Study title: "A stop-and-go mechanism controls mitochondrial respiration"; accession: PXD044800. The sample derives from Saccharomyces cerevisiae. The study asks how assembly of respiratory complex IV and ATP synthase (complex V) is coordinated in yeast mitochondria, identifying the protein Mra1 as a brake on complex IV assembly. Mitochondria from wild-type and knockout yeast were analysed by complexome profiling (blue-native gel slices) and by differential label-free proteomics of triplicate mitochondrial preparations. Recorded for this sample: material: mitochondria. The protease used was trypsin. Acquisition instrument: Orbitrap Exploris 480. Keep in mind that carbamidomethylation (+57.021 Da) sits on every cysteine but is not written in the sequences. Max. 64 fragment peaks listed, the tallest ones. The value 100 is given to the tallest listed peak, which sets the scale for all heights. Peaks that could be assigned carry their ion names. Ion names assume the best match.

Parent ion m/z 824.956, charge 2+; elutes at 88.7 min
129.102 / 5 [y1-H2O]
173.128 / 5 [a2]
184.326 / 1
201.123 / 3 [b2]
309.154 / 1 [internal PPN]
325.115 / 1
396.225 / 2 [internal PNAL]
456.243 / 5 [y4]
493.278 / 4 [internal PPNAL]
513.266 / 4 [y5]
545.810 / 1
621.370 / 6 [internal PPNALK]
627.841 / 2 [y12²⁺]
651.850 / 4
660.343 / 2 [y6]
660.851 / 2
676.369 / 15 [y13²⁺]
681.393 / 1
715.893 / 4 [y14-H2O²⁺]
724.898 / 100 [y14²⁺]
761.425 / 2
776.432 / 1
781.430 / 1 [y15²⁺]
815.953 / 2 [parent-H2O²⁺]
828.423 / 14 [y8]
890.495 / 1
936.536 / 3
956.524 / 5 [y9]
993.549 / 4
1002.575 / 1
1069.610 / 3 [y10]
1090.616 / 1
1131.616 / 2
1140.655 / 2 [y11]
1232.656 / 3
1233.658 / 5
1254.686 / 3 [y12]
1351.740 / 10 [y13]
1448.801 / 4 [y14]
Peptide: SLPPNALKPAFGPPDK (prob. 99%)
PTMs: none
Molecular formula: C77H121N19O21
Backbone bonds with an ion: 11 of 15
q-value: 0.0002
Protein: Cytochrome c oxidase subunit 13, mitochondrial (COX13, P32799)
Position in protein: 12-27
Protein's organism: Saccharomyces cerevisiae
Precursor neutral mass: 1647.897 Da
Residues whose order the peaks leave open: P9-A10, P13-K16